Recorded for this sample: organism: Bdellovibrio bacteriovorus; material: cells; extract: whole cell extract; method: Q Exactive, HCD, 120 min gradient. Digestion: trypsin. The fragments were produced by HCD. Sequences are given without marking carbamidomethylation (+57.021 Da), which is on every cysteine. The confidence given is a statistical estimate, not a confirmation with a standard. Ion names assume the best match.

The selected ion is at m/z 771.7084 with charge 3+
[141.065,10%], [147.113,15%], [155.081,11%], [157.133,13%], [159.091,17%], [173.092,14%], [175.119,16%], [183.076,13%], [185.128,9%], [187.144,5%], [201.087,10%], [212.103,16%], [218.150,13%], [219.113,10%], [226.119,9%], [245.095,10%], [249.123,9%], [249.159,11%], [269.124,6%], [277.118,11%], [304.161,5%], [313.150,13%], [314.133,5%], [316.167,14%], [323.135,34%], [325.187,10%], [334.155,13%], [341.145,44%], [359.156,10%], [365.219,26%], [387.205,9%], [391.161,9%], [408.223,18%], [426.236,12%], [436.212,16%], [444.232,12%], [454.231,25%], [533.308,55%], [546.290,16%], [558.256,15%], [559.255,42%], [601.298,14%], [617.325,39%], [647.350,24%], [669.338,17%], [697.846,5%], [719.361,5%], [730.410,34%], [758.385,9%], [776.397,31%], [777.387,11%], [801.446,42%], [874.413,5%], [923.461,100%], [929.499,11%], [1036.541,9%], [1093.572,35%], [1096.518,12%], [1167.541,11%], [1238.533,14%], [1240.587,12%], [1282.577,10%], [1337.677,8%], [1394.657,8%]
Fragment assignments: 147.113 -> y1 +K; 218.150 -> y2 +A; 365.219 -> y3 +F; 533.308 -> y5 +PA; 647.350 -> y6 +N; 776.397 -> y7 +E; 923.461 -> y8 +F; 1036.541 -> y9 +I; 1093.572 -> y10 +G; 1240.587 -> y11 +M(ox); 1337.677 -> y12 +P; 669.338 -> y12 2+; 1394.657 -> y13 +G; 697.846 -> y13 2+; 201.087 -> b2 +EA; 359.156 -> b4 +GT; 758.385 -> y7-H2O; 183.076 -> b2-H2O; 341.145 -> b4-H2O; 454.231 -> b5-H2O; 601.298 -> b6-H2O; 173.092 -> a2; 155.081 -> GP internal; 212.103 -> NP internal; 219.113 -> AF internal; 245.095 -> PM(ox) internal; 249.123 -> FE-CO internal; 269.124 -> NGP internal; 277.118 -> FE internal; 316.167 -> PAF internal; 334.155 -> FW internal; 387.205 -> PAFA internal; 391.161 -> FEN internal; 159.091 -> Imm-W
Sequences that fit:
#1 EAGTIFWNGPM(ox)GIFENPAFAK [99%]
Monoisotopic mass: 2312.0936 Da
Error: +4.2 ppm
Measured neutral mass: 2312.103 Da
Residues whose order the peaks leave open: E1-A2, G3-T4, I5-N8, P17-A18